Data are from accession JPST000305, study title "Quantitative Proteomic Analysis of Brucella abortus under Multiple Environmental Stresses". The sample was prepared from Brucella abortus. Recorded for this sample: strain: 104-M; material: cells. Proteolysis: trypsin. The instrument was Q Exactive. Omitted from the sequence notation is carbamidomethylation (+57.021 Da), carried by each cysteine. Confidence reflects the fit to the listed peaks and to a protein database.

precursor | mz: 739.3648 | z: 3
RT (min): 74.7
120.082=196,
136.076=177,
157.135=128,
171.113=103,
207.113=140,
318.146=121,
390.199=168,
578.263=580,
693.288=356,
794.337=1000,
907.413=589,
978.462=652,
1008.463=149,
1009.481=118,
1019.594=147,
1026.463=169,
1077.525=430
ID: YATIGMNAFGIVALTDGMNEK
Probability: 90%
Mods: none; Formula: C97H154N24O31S2; Intensity explained: 92%; Bond coverage: 8 of 20; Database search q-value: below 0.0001; Taxon: Brucella abortus; Measured neutral mass: 2215.073 Da; Residues the ladder does not order: Y1-G10, G17-M18, N19-K21
Ion assignments:
794.337 → y7
978.462 → y9
907.413 → y8
578.263 → y5
1077.525 → y10
693.288 → y6
120.082 → immonium F
136.076 → immonium Y
1026.463 → b10
390.199 → y3
1008.463 → b10-H2O
207.113 → a2
318.146 → b3-H2O
171.113 → internal-IG